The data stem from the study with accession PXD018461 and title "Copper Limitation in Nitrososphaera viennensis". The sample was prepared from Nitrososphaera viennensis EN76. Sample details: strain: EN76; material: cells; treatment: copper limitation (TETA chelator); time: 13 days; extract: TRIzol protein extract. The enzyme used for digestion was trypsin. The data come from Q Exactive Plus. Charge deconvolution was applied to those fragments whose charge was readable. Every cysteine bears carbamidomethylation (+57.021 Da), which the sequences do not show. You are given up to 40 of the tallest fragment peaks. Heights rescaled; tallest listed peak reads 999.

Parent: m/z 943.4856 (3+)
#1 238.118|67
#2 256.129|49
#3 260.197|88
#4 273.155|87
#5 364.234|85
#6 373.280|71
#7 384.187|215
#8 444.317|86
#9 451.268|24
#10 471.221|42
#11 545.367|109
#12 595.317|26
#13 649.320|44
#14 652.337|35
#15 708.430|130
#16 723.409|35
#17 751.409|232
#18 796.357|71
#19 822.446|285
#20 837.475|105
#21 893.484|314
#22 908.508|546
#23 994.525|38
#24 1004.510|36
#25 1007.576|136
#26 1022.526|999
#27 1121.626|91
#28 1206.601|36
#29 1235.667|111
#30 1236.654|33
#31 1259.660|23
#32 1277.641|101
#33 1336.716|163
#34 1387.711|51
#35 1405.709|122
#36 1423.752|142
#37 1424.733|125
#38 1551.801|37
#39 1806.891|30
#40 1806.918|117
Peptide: LLHSGSGVAAEPSAQSTNNVAEYTALIK
Certainty: confident, 99%
Elemental formula: C122H198N34O43
Theoretical neutral mass: 2827.4352 Da
Intensity explained: 92%
Backbone bonds with an ion: 22 of 27
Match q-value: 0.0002
Source protein: Ribonuclease H (rnhA, A0A060HFR3)
Taxon: Nitrososphaera viennensis
Neutral mass: 2827.435 Da
Labelled peaks:
int(PSA-18) 238.118
int(PSA) 256.129
y2 260.197
b3 364.234
y3 373.280
int(PSAQ) 384.187
y4 444.317
b4 451.268
int(PSAQS) 471.221
y5 545.367
b6 595.317
b7 652.337
y6 708.430
b8 751.409
b9 822.446
y7 837.475
b10 893.484
y8 908.508
a11 994.525
b11-18 1004.510
y9 1007.576
b11 1022.526
y10 1121.626
b13 1206.601
y11 1235.667
b14-18 1259.660
b14 1277.641
y12 1336.716
b15-18 1387.711
b15 1405.709
y13 1423.752
y14 1551.801
y17 1806.918